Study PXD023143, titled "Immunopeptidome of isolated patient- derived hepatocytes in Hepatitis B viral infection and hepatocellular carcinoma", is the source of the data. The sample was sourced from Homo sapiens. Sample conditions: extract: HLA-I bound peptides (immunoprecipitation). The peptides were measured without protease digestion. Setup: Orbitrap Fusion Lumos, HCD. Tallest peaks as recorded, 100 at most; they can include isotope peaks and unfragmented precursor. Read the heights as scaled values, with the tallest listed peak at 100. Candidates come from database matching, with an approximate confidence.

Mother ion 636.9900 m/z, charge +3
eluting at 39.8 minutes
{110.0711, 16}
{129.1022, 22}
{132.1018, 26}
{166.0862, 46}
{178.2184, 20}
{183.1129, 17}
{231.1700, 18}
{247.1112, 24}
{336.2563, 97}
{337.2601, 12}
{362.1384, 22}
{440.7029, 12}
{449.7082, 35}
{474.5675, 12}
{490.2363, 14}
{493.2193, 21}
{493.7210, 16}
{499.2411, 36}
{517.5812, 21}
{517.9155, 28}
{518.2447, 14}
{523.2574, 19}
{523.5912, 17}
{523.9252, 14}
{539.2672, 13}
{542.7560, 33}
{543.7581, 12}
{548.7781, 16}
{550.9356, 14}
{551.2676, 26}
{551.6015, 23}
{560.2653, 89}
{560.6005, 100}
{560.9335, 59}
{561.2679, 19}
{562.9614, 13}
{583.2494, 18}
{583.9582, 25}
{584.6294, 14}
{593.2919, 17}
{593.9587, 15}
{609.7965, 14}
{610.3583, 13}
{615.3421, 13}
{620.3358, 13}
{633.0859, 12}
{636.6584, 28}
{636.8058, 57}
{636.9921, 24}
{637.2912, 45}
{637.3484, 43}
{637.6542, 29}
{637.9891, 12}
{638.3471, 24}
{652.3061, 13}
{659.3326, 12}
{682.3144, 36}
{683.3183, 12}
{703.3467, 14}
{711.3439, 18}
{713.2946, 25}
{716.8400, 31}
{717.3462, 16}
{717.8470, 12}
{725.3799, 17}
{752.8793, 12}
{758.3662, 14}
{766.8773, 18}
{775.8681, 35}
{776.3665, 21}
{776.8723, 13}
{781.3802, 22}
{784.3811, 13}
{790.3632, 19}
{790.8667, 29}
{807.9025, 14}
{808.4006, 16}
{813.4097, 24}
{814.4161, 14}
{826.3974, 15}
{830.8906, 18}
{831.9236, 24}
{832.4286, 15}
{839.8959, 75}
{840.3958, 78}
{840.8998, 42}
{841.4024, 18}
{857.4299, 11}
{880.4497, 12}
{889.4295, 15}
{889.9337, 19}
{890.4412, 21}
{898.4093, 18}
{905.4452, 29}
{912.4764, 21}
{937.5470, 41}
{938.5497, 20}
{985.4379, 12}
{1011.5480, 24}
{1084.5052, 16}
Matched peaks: {"840.40": "b15++ iso1", "839.90": "b15++", "840.90": "b15++ iso2", "499.24": "b9++", "775.87": "b14++", "449.71": "b8++", "905.45": "y16++", "132.10": "y1+", "713.29": "b6+", "831.92": "y15++", "1011.55": "y9+", "247.11": "b2+", "813.41": "y7+", "636.99": "precursor+++", "362.14": "b3+", "776.37": "b14++ iso1", "890.44": "b16++ iso2", "912.48": "y8+", "889.93": "b16++ iso1", "830.89": "b15-H2O++", "841.40": "b15++ iso3", "898.41": "b8+", "231.17": "y2+", "711.34": "b13++", "183.11": "b2-CH4SO+", "110.07": "H immonium", "548.78": "b10++", "832.43": "y15++ iso1", "889.43": "b16++", "814.42": "y7+ iso1", "490.24": "b9-H2O++", "776.87": "b14++ iso2", "440.70": "b8-H2O++"}
Candidate: VM[Oxidation]DVHDGKVVSTHEQVL - 0.99
Modified residues: oxidation on M2
Chemical formula: C81H133N23O28S
Calculated monoisotopic mass: 1907.9411 Da
Mass error: +3.7 ppm
Matched intensity: 34%
Backbone bonds with an ion: 11 of 16
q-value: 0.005
Protein match: Keratin, type I cytoskeletal 14 (KRT14, P02533)
Protein positions: 452-468
Taxon: Homo sapiens
Neutral mass: 1907.948 Da
Residues whose order the peaks leave open: V4-D6, G7-K8, S11-H13